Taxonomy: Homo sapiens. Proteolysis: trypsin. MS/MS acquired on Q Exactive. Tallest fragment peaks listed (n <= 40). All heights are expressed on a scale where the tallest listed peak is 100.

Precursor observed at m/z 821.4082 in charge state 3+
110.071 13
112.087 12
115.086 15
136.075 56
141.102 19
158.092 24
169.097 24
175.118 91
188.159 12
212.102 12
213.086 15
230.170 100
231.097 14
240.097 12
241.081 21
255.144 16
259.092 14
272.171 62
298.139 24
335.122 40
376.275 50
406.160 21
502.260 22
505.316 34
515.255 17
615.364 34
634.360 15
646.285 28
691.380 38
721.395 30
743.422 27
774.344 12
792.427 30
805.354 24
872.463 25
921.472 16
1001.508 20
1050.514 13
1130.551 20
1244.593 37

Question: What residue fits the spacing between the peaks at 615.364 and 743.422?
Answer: The two peaks differ by 128.058; this matches glutamine (Q), residue mass 128.059.

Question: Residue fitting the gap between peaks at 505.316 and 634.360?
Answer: Observed 129.044, residue mass 129.043, matched to glutamate (E).

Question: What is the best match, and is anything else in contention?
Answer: [+42.0106]-SQK[+229.1629]QEEENPAEETGEEK[+229.1629]
Assignment confidence: fairly high

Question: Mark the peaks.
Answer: 230.170 cleaved tag, 240.097 b2-H2O, 241.081 b2-NH3, 298.139 internal-PAE, 376.275 y1, 505.316 y2, 615.364 b3, 634.360 y3, 691.380 y4, 743.422 b4, 792.427 y5, 872.463 b5, 921.472 y6, 1001.508 b6, 1050.514 y7, 1130.551 b7, 1244.593 b8

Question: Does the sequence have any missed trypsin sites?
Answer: 1, C-terminal to K3.

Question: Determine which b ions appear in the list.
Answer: b3, b4, b5, b6, b7 and b8.

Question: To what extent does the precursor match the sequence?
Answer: The error is +6.7 ppm, given a calculated m/z of 821.4027.

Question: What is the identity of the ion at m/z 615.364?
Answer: The ion at m/z 615.364 is b3, corresponding to the first 3 residues (SQK), charge 1+.